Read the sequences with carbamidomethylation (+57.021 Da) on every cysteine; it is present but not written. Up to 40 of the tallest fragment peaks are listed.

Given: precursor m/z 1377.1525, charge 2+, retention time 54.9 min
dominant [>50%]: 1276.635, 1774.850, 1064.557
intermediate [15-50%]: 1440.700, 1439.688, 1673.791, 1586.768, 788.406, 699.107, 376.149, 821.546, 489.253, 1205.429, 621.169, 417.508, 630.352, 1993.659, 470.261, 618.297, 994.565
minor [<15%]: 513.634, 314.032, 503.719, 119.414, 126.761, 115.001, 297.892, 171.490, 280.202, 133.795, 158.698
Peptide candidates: {"STVSLTCMVTSFYPDYIAVEWQR": "90%"}
Monoisotopic mass: 2752.2877 Da
Precursor mass error: +1.0 ppm
Marked peaks:
1276.635: y10
1774.850: y14
1064.557: y8
1440.700: y11 isotope
1439.688: y11
1673.791: y13
1586.768: y12
788.406: y6
376.149: int. YPD
489.253: y3
470.261: b5-H2O
618.297: y4

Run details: Digestion enzyme: trypsin. The spectra were recorded on Q Exactive.